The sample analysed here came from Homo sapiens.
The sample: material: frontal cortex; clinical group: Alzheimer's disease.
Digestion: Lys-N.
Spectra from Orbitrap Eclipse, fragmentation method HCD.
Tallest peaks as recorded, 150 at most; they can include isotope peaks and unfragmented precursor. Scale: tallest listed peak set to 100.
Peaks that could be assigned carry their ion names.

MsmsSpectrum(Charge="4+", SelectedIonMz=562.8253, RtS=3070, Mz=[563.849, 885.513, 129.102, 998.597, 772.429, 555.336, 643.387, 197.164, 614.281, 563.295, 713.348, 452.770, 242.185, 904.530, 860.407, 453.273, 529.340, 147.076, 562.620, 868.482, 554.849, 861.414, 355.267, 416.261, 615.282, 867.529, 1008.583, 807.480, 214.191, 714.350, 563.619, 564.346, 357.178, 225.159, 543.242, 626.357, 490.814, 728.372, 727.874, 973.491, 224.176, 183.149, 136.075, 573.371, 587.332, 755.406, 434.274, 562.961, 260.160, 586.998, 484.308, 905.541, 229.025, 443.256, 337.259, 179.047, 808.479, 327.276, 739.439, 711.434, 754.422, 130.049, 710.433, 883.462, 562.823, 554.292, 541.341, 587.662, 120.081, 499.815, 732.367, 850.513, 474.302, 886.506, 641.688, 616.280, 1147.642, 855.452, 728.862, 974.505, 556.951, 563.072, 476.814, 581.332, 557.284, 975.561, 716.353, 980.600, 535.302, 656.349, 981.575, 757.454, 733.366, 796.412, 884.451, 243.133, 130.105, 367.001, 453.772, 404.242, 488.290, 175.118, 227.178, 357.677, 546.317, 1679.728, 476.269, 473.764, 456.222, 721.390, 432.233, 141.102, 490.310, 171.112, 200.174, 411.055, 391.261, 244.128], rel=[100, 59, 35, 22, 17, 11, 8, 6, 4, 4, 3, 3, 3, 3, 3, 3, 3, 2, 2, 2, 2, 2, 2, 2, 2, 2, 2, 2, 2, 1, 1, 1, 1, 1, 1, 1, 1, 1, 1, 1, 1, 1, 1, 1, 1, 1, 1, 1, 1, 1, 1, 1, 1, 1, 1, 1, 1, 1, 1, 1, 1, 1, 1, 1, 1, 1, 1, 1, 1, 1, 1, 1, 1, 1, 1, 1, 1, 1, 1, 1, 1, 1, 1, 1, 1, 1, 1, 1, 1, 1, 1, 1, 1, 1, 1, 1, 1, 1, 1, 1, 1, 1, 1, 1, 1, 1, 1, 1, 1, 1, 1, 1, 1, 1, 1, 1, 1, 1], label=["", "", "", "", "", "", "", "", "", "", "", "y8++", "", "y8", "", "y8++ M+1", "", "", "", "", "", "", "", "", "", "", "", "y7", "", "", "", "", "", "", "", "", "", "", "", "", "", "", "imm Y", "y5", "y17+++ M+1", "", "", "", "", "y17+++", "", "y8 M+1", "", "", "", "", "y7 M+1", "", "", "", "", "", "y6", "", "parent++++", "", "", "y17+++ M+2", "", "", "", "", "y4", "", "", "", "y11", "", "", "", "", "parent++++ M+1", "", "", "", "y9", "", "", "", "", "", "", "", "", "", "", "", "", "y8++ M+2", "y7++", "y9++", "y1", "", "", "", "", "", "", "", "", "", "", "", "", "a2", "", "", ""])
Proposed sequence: KVVYPSKADLATAPPHVTVVR, probability 0.90
Chemical formula: C103H170N28O28
Precursor mass error: -0.8 ppm
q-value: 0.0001
Order not fixed by the main ion series: K1-Y4, P5-L10, A11-T12, T18-V20